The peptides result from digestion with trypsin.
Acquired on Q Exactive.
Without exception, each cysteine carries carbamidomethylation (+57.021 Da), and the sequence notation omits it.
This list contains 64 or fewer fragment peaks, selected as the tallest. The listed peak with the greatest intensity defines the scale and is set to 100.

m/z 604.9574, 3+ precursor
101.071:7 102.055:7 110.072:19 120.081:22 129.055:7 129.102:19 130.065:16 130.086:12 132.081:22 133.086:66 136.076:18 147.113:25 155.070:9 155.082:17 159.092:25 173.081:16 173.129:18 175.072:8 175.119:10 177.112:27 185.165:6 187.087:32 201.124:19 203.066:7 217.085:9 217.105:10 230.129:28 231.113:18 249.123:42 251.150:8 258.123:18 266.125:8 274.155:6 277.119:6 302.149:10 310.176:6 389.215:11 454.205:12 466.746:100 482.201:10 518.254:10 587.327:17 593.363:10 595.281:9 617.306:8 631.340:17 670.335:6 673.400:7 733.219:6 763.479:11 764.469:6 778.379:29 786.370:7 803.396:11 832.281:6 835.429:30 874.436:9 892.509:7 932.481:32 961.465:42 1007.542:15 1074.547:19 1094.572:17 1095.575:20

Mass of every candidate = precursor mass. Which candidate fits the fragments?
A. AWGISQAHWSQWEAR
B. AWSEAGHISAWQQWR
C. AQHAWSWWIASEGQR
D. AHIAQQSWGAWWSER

Result: B, AWSEAGHISAWQQWR. Matches (b and y ions) = 3 for A, 9 for B, 1 for C and 1 for D.

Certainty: 99%
What each peak is:
| m/z | ion |
|---|---|
| 101.071 | Q immonium |
| 102.055 | E immonium |
| 110.072 | H immonium |
| 159.092 | W immonium |
| 175.119 | y1 |
| 230.129 | a2 |
| 258.123 | b2 |
| 266.125 | internal AGH |
| 617.306 | y4 |
| 670.335 | y11 2+ |
| 778.379 | y13 2+ |
| 786.370 | y5-NH3 |
| 803.396 | y5 |
| 874.436 | y6 |
| 961.465 | y7 |
| 1074.547 | y8 |